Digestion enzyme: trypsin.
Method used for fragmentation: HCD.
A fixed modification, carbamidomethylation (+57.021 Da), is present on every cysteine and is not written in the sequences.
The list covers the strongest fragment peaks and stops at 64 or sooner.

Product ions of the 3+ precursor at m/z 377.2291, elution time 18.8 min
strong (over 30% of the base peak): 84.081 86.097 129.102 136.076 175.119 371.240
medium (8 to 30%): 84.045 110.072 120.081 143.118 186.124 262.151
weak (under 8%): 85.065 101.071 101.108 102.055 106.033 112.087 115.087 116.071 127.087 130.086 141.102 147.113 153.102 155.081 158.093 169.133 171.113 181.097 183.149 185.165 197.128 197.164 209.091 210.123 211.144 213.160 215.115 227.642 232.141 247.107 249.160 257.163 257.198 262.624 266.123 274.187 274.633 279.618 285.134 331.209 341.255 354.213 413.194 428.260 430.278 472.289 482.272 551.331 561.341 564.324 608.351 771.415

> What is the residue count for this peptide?
Its length is 10 residues.

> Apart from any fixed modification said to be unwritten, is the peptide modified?
No, none to report.

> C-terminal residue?
It is arginine (R).

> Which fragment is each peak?
y1+ +R = 175.119 | y2+ +V = 274.187 | y3+ +P = 371.240 | y3++ = 186.124 | y4+ +T = 472.289 | b3+ +KVL = 341.255 | b5+ +YG = 561.341 | y1-NH3+ = 158.093 | y2-NH3+ = 257.163 | y3-NH3+ = 354.213 | y4-H2O++ = 227.642 | y5-H2O+ = 551.331 | y6-H2O+ = 608.351 | y7-H2O+ = 771.415 | b2-NH3+ = 211.144 | a1+ = 101.108 | immonium K-NH3 = 84.081 | immonium L/I = 86.097 | immonium R-NH3 = 112.087 | immonium Y = 136.076

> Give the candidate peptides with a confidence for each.
KVLYGPTPVR
Confidence in the match: 0.99

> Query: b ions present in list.
b3 and b5.